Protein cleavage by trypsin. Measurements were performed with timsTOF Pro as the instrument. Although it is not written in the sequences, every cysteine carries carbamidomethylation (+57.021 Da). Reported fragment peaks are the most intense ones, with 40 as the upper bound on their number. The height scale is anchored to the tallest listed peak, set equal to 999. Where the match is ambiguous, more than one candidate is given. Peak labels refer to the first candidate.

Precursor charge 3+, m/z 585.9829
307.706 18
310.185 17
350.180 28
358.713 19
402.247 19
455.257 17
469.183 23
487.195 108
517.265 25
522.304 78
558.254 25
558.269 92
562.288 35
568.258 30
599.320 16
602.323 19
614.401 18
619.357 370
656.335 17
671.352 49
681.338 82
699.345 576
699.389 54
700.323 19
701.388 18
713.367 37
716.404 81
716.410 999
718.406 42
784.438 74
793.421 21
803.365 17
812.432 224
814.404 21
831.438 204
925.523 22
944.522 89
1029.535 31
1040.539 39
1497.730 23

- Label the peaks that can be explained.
  y4	522.304
y5 +P	619.357
y5^2+	310.185
y6 +P	716.410
y6^2+	358.713
y7 +D	831.438
y8 +I	944.522
b4	487.195
b6 +VL	699.345
b6^2+	350.180
b7 +I	812.432
b8 +I	925.523
b9 +D	1040.539
y6-NH3	699.389
y7-NH3	814.404
b4-H2O	469.183
b5-H2O	568.258
b6-H2O	681.338
a6	671.352
a7	784.438

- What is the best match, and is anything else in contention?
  {"HSFDVLIIDPPFLSR": 0.99}